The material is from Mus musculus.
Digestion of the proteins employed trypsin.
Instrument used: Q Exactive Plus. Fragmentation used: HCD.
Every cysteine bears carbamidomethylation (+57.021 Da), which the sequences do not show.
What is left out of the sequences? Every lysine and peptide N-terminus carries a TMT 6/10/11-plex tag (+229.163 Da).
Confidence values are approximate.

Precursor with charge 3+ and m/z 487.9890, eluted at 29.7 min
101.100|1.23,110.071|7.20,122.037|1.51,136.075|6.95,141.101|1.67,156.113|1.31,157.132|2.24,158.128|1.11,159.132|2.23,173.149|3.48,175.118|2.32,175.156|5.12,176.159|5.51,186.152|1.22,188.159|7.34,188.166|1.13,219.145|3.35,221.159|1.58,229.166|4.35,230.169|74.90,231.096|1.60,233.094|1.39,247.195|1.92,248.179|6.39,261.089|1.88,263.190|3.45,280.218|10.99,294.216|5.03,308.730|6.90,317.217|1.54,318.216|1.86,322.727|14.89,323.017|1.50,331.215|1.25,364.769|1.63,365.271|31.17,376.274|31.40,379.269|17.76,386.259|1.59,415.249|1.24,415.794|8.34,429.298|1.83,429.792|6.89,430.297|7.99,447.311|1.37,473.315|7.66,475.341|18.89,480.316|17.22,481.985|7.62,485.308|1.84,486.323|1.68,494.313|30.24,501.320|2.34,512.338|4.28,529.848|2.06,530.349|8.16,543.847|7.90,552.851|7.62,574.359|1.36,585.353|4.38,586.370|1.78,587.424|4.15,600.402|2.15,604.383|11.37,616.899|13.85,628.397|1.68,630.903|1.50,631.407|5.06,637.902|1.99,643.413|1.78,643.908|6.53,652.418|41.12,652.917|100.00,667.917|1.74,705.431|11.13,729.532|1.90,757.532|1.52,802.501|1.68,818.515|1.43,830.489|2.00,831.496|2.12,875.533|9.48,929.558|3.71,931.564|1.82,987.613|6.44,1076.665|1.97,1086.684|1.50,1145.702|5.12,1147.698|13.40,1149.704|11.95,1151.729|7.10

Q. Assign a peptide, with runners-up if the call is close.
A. KGLTEVK (prob. 99%)

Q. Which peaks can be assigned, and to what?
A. 376.274 y1+; 475.341 y2+; 604.383 y3+; 705.431 y4+; 818.515 y5+; 875.533 y6+; 587.424 b1+; 294.216 b1++; 322.727 b2++; 757.532 b3+; 379.269 b3++; 429.792 b4++; 987.613 b5+; 494.313 b5++; 1086.684 b6+; 543.847 b6++; 586.370 y3-H2O+; 485.308 b5-H2O++; 729.532 a3+; 481.985 p-H2O+++; 230.169 tag ion